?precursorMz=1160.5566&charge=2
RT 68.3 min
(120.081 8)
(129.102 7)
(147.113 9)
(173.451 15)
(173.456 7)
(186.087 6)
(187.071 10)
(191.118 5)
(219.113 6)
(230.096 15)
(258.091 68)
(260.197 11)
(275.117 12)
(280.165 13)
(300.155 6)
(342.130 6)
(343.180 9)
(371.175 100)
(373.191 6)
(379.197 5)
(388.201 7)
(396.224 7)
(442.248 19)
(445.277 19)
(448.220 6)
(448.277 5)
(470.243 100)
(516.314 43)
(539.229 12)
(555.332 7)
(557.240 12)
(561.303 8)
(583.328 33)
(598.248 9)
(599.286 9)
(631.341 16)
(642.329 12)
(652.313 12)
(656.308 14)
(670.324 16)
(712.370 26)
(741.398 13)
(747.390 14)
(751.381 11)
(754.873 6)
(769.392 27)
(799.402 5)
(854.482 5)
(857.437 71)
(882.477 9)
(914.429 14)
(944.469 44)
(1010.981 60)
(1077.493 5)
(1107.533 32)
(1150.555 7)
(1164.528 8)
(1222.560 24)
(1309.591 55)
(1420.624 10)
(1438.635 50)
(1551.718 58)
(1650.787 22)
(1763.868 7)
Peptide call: EGIPC[Carbamidomethyl]LVIESDYSPEDAGQIK
Confidence in the match: confident, 99%
Other candidates: none close
Mods: carbamidomethylation on C5
Formula: C100H158N24O37S
Monoisotopic mass: 2319.0940 Da
Error: +2.0 ppm
Bonds covered: 16 of 20
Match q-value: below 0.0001
Protein: 2-hydroxyglutaryl-CoA dehydratase (SMUL_2811, A0AA86AP16)
Position in protein: 397-417
Taxon: Sulfurospirillum multivorans
Stretches of unproven order: E1-G2, P4-C5, P14-E15, G18-Q19
Peaks accounted for:
y1 147.113
y2 260.197
y4 445.277
y5 516.314
y6 631.341
y8 857.437
y9 944.469
y10 1107.533
y11 1222.560
y12 1309.591
y13 1438.635
y14 1551.718
y15 1650.787
y16 1763.868
y18²⁺ 1010.981
b2 187.071
b3 300.155
b5 557.240
b6 670.324
b7 769.392
b8 882.477
y1-H2O 129.102
y13-H2O 1420.624
b4-H2O 379.197
b5-H2O 539.229
b6-H2O 652.313
b7-H2O 751.381
a6 642.329
a7 741.398
a8 854.482
int. GQ 186.087
int. PC[Carbamidomethyl]-CO 230.096
int. PC[Carbamidomethyl] 258.091
int. PED 342.130
int. IPC[Carbamidomethyl] 371.175
int. C[Carbamidomethyl]LV 373.191
int. PC[Carbamidomethyl]LV 470.243
int. PC[Carbamidomethyl]LVI 583.328
int. PEDAGQ 598.248
int. PC[Carbamidomethyl]LVIE 712.370

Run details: Organisms in this study: Sulfurospirillum multivorans and Sulfurospirillum cavolei NBRC 109482. Experimental condition: material: cells; extract: crude extract, short SDS gel cleanup. The protease here was trypsin. Fragmentation was carried out by HCD, with Orbitrap Fusion as the instrument.